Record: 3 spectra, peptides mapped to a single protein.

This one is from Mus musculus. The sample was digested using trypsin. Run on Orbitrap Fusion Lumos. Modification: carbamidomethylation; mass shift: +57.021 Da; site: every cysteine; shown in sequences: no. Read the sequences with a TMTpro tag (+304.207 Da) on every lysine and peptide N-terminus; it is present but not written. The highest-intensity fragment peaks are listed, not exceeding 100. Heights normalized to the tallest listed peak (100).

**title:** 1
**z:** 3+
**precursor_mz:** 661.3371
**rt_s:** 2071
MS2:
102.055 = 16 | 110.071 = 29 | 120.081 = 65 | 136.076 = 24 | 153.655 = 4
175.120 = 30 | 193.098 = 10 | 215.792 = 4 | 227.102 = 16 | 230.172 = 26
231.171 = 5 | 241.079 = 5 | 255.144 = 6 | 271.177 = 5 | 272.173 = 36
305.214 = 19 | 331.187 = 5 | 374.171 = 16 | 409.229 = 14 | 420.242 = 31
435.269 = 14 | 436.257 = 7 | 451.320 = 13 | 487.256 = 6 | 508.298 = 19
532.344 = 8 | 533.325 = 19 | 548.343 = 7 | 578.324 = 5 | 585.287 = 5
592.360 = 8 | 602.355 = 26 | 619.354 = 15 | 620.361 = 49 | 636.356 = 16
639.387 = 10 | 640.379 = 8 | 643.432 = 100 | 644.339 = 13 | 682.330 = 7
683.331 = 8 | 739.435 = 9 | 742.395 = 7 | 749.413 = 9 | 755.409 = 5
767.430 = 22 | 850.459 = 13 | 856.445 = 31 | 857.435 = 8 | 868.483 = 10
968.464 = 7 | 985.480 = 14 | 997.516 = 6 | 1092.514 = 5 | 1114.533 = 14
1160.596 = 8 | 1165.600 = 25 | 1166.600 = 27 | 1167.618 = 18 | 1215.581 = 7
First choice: DLSFTEEGYQVHPR - very strong, 99%
Matched peaks:
* 102.055 = Imm-E
* 110.071 = Imm-H
* 120.081 = Imm-F
* 136.076 = Imm-Y
* 175.120 = y1
* 255.144 = y2-NH3
* 272.173 = y2
* 305.214 = whole tag
* 409.229 = y3
* 420.242 = b1
* 508.298 = y4
* 533.325 = b2
* 592.360 = a3
* 602.355 = b3-H2O
* 620.361 = b3
* 636.356 = y5
* 739.435 = a4
* 749.413 = b4-H2O
* 767.430 = b4
* 850.459 = b5-H2O
* 856.445 = y7
* 868.483 = b5
* 968.464 = y8-NH3
* 985.480 = y8
* 997.516 = b6
* 1114.533 = y9
* 1215.581 = y10

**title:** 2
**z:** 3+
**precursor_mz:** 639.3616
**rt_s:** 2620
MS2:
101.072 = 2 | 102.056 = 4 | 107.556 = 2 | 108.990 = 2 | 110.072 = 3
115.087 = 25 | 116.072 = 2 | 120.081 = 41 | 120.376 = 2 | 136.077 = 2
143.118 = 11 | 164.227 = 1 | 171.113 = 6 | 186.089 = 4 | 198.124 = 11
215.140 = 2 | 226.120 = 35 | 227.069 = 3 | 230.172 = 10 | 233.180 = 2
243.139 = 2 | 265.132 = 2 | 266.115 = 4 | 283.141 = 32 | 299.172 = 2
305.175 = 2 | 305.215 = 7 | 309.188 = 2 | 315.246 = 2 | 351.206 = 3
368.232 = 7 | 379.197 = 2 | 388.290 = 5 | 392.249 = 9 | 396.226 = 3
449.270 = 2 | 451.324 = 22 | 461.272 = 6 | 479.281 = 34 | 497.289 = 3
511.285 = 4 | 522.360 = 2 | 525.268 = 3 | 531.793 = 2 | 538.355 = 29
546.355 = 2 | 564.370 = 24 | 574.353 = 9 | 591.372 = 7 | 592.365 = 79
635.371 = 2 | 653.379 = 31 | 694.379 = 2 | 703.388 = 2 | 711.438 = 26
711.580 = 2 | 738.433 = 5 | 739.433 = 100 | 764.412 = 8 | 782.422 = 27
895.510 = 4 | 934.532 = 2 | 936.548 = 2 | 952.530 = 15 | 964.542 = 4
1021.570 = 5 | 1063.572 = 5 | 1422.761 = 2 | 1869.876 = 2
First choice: SSLFPQGLEDSK - very strong, 99%
Matched peaks:
* 101.072 = Imm-Q
* 102.056 = Imm-E
* 120.081 = Imm-F
* 143.118 = int GL-CO
* 171.113 = int GL
* 186.089 = int QG
* 198.124 = int PQ-CO
* 226.120 = int PQ
* 283.141 = int PQG
* 299.172 = int QGL
* 305.215 = whole tag
* 392.249 = b1
* 396.226 = int PQGL
* 451.324 = y1
* 461.272 = b2-H2O
* 479.281 = b2
* 525.268 = int PQGLE
* 531.793 = y7-H2O++
* 538.355 = y2
* 564.370 = a3
* 574.353 = b3-H2O
* 592.365 = b3
* 635.371 = y3-H2O
* 653.379 = y3
* 711.438 = a4
* 739.433 = b4
* 764.412 = y4-H2O
* 782.422 = y4
* 895.510 = y5
* 936.548 = a6
* 952.530 = y6
* 964.542 = b6
* 1021.570 = b7
* 1063.572 = y7-NH3

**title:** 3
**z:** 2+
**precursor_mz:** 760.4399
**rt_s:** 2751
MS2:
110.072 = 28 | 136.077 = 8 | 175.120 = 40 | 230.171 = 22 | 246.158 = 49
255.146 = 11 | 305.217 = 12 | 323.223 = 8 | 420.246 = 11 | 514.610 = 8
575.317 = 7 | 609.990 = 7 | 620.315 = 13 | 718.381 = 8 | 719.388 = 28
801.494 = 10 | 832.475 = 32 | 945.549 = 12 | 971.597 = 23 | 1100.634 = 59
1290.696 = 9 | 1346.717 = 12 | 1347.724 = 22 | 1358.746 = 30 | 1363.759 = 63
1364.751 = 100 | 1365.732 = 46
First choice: DEAVLILSEAR - very strong, 99%
Matched peaks:
* 175.120 = y1
* 246.158 = y2
* 305.217 = whole tag
* 420.246 = b1
* 575.317 = y5
* 620.315 = b3
* 719.388 = b4
* 801.494 = y7
* 832.475 = b5
* 945.549 = b6
* 971.597 = y9
* 1100.634 = y10

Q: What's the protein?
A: Glutamate receptor ionotropic, NMDA 2A (Grin2a, P35436).

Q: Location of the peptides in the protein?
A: DEAVLILSEAR (234-244), DLSFTEEGYQVHPR (347-360), SSLFPQGLEDSK (1341-1352).

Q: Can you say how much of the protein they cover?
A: 37 of the 1464 residues, or 3%.